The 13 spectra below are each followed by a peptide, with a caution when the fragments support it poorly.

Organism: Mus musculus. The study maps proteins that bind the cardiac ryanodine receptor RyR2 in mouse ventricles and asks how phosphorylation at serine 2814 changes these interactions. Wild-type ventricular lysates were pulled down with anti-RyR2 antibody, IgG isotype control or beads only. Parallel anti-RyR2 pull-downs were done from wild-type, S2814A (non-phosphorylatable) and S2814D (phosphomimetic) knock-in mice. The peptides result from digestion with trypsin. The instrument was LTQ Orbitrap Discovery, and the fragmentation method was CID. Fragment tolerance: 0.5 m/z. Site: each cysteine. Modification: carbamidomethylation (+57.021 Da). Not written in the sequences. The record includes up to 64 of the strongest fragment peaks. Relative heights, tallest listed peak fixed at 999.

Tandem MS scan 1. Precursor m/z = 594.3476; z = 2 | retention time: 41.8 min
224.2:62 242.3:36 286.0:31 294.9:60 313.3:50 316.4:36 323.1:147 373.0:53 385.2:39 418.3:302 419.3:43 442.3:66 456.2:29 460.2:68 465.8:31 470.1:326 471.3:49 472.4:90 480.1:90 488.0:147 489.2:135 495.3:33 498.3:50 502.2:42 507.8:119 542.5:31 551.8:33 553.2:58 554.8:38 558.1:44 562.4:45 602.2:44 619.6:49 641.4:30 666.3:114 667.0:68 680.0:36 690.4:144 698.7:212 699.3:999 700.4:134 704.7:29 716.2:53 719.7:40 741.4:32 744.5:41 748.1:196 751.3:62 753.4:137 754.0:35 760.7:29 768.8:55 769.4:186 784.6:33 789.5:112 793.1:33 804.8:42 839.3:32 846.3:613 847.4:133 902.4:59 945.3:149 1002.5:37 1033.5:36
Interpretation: ALTLVAM(+15.99)SPLR (confidence 90%)
Error: +5.3 ppm | Protein: Cullin-associated NEDD8-dissociated protein 2 (Cand2, Q6ZQ73)
Peaks accounted for:
385.2: y3
472.4: y4
690.4: y6
789.5: y7
902.4: y8
498.3: b5

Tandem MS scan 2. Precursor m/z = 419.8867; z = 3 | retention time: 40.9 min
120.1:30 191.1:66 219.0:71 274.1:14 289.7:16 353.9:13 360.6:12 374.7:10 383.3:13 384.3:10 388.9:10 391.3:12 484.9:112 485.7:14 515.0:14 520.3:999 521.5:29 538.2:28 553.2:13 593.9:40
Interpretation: AFAFDGFKAQR (confidence 99%)
Error: +6.4 ppm | Protein: Ryanodine receptor 2 (Ryr2, E9Q401)
Peaks accounted for:
484.9: y8^2
520.3: y9^2
593.9: y10^2
219.0: b2
191.1: a2
120.1: imm F

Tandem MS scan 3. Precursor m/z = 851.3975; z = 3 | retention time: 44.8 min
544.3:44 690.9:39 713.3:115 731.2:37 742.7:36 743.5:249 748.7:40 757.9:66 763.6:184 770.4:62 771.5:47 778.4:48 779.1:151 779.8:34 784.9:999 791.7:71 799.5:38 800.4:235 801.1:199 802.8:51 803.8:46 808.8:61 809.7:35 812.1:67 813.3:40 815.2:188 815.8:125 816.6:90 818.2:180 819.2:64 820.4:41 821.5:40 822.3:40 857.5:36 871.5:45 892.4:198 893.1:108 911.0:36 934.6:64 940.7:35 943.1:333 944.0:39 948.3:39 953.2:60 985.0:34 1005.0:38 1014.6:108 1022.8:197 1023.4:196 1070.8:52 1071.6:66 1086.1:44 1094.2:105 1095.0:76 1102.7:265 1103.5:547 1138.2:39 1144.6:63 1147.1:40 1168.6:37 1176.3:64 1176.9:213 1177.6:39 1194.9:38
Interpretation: AEM(+15.99)CCTALNSEHM(+15.99)NTLLGNILK (confidence 99%)
Error: +6.6 ppm | Protein: Ryanodine receptor 2 (Ryr2, E9Q401)
Peaks accounted for:
544.3: y5
770.4: y7
871.5: y8
743.5: y13^2
800.4: y14^2
943.1: y17^2
1023.4: y18^2
1103.5: y19^2
1176.9: y20^2
1094.2: y19-18^2

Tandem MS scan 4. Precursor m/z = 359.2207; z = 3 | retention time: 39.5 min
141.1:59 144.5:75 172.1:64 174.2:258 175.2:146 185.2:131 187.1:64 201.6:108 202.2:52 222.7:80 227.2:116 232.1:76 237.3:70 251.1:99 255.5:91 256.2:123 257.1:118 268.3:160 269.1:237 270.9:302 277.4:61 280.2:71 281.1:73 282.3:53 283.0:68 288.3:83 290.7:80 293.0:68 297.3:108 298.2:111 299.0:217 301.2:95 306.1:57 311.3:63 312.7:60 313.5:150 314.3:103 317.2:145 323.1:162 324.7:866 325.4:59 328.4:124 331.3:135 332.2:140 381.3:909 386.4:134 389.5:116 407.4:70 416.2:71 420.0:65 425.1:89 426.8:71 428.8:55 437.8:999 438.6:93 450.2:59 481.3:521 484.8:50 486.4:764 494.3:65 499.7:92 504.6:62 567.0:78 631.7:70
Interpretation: NSLILGFRR (confidence 99%)
Error: +9.7 ppm | Protein: Leucine-rich PPR motif-containing protein, mitochondrial (Lrpprc, Q6PB66)
Peaks accounted for:
331.3: y2
268.3: y4^2
324.7: y5^2
381.3: y6^2
437.8: y7^2
481.3: y8^2
270.9: b5^2
298.2: b3-17
174.2: a2

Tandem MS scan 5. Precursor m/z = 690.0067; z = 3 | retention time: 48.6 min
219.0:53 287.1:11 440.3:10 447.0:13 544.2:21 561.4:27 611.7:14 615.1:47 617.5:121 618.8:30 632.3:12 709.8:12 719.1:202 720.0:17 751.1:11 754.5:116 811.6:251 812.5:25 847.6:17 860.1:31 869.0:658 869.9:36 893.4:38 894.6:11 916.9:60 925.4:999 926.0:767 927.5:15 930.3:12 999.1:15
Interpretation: AFLDNAAEDLEKTM(+15.99)ENLK (confidence 99%)
Error: +7.4 ppm | Protein: Ryanodine receptor 2 (Ryr2, E9Q401)
Peaks accounted for:
618.8: y10^2
719.1: y12^2
754.5: y13^2
811.6: y14^2
869.0: y15^2
925.4: y16^2
617.5: y16^3
219.0: b2
860.1: y15-18^2
544.2: b5-17

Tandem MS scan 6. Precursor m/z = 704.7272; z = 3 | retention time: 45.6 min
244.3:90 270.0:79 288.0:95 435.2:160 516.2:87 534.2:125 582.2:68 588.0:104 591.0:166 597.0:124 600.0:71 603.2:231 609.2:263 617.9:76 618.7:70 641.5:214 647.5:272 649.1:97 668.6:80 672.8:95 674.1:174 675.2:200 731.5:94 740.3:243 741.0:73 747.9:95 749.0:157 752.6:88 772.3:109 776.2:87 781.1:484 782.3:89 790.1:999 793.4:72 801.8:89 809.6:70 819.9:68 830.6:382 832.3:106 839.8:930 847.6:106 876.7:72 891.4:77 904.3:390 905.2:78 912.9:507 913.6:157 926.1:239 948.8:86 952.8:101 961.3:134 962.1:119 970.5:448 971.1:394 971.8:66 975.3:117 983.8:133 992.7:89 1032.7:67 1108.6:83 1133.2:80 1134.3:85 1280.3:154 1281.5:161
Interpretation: ATDFVVDRAGTFKLVFTPK (confidence 99%)
Error: +8.6 ppm | Protein: Isocitrate dehydrogenase [NADP], mitochondrial (Idh2, P54071)
Peaks accounted for:
591.0: y5
832.3: y7
740.3: y13^2
790.1: y14^2
839.8: y15^2
912.9: y16^2
609.2: y16^3
970.5: y17^2
647.5: y17^3
288.0: b3
435.2: b4
534.2: b5
904.3: b8
975.3: b9
1133.2: b11
1280.3: b12
983.8: b18^2
731.5: y13-18^2
270.0: b3-18
516.2: b5-18
801.8: b15-18^2
905.2: b8 13C

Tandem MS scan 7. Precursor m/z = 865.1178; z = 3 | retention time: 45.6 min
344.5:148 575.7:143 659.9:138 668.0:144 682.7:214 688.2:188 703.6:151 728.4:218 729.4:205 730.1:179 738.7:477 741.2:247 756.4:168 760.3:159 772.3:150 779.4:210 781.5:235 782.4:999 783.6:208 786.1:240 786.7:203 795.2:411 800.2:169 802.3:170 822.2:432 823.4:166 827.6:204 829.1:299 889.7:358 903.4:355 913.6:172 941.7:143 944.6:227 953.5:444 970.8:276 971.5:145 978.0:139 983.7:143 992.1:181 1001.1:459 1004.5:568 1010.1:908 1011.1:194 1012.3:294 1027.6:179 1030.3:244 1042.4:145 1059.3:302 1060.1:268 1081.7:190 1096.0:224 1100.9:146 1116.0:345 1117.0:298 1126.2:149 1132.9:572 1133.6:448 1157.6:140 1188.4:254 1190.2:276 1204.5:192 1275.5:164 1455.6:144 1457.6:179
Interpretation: GAAEM(+15.99)VLQTISASKGETGPM(+15.99)VAATLK (confidence 99%)
Error: +6.8 ppm | Protein: Ryanodine receptor 2 (Ryr2, E9Q401)
Peaks accounted for:
903.4: y9
1004.5: y10
1133.6: y11
659.9: y13^2
703.6: y14^2
738.7: y15^2
782.4: y16^2
889.7: y18^2
953.5: y19^2
1010.1: y20^2
1059.3: y21^2
1132.9: y22^2
688.2: b7
1030.3: b10
1188.4: b12
1275.5: b13
795.2: b16^2
1081.7: b22^2

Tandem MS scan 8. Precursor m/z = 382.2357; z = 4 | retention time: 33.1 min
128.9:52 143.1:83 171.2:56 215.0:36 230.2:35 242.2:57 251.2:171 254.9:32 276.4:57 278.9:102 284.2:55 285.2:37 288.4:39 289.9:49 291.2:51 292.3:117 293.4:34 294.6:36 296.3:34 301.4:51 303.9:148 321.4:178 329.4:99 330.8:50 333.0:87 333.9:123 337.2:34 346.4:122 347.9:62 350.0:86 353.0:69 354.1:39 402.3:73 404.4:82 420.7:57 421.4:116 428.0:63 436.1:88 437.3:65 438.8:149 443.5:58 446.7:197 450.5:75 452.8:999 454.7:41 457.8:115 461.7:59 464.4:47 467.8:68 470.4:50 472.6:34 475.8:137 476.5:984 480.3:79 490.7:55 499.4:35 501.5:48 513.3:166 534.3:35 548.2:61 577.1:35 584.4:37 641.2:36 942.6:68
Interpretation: VAGKEVTIKVPAGTR (confidence 95%)
Error: +9.8 ppm | Protein: von Willebrand factor A domain-containing protein 8 (Vwa8, Q8CC88)
Peaks accounted for:
333.0: y3
404.4: y4
251.2: y5^2
421.4: y8^2
942.6: y9
452.8: y13^3
476.5: y14^3
171.2: b2
584.4: b6
513.3: b10^2
143.1: a2

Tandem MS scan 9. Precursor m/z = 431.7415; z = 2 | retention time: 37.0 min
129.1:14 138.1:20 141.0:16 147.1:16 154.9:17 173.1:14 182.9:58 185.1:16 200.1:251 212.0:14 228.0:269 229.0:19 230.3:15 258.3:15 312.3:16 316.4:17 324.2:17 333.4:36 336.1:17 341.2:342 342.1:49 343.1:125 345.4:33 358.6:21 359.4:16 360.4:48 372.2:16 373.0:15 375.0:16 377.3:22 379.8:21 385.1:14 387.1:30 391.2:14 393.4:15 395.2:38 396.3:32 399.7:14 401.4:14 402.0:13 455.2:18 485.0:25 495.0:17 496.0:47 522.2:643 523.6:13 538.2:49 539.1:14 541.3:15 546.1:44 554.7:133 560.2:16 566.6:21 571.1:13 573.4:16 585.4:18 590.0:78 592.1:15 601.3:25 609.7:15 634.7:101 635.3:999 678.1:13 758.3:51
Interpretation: NLLLM(+15.99)DK (confidence 98%)
Error: +6.3 ppm | Protein: Ryanodine receptor 2 (Ryr2, E9Q401)
Peaks accounted for:
522.2: y4
635.3: y5
228.0: b2
341.2: b3
601.3: b5
200.1: a2

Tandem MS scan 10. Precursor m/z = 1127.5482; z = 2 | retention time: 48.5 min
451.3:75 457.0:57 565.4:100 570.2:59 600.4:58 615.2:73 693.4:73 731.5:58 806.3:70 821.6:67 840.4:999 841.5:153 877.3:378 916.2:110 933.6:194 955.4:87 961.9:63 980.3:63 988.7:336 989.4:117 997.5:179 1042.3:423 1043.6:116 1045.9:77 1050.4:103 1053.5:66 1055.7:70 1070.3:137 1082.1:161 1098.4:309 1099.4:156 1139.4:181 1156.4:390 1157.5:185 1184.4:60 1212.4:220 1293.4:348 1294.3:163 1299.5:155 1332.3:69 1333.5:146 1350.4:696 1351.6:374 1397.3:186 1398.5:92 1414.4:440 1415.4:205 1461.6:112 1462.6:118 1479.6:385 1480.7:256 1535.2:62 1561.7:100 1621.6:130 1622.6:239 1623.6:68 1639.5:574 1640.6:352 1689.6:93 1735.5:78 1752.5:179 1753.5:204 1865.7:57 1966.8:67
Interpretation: FLQLLCEGHNSDFQNYLR (confidence 99%)
Error: +8.1 ppm | Protein: Ryanodine receptor 2 (Ryr2, E9Q401)
Peaks accounted for:
451.3: y3
565.4: y4
693.4: y5
840.4: y6
955.4: y7
1042.3: y8
1156.4: y9
1293.4: y10
1350.4: y11
1479.6: y12
1639.5: y13
1752.5: y14
877.3: y14^2
1865.7: y15
933.6: y15^2
997.5: y16^2
615.2: b5
1098.4: b9
1212.4: b10
1299.5: b11
1414.4: b12
1561.7: b13
1689.6: b14
1966.8: b16
1139.4: y9-17
1332.3: y11-18
1333.5: y11-17
1462.6: y12-17
1621.6: y13-18
1622.6: y13-17
1735.5: y14-17
1070.3: a9
1184.4: a10
841.5: y6 13C
1099.4: b9 13C
1157.5: y9 13C
1294.3: y10 13C
1351.6: y11 13C
1415.4: b12 13C
1480.7: y12 13C
1623.6: y13-17 13C
1640.6: y13 13C
1753.5: y14 13C

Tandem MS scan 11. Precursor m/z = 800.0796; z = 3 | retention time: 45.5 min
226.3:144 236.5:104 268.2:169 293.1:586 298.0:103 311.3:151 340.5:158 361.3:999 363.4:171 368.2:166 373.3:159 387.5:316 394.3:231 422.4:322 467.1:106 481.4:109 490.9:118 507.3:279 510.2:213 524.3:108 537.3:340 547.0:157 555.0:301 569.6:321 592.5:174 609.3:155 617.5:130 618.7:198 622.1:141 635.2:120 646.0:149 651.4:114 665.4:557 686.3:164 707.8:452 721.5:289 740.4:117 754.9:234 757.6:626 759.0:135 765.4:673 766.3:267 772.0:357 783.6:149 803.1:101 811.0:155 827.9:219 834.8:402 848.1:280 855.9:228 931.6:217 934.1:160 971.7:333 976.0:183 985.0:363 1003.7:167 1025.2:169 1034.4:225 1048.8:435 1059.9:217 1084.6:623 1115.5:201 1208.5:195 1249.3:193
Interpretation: no confident match

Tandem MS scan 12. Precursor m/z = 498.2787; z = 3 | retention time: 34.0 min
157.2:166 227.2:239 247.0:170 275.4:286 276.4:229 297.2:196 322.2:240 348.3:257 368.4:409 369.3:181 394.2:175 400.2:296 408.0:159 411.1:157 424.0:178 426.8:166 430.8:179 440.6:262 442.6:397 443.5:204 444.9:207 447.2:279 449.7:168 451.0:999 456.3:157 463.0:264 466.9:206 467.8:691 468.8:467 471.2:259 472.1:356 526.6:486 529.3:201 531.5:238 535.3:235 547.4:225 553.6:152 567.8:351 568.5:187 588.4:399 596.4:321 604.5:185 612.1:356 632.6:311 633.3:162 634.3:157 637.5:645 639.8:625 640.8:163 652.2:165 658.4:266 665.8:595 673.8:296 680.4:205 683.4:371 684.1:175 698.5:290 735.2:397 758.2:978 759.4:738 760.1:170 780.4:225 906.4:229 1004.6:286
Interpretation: RTAAENDFVTLKK (confidence 95%)
Error: +6.5 ppm | Protein: Keratin, type II cytoskeletal 2 epidermal (KRT2, P35908)
Peaks accounted for:
588.4: y5
368.4: y6^2
547.4: y9^2
400.2: b4
529.3: b5
758.2: b7
1004.6: b9
553.6: b10^2
673.8: b12^2
322.2: b6^2 or y8^3

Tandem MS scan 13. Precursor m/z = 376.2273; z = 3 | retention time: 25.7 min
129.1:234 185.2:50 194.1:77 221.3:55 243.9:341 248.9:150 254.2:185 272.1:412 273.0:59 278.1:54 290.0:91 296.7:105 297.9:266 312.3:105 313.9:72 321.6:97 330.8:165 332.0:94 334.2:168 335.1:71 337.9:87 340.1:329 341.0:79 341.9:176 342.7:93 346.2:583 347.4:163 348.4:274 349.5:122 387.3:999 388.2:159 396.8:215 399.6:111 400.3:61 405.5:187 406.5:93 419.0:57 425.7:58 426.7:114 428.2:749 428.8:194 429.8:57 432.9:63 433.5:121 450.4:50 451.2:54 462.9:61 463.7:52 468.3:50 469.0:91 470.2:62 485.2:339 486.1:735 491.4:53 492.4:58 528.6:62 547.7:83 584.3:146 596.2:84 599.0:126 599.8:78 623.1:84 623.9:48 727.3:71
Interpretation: no reliable match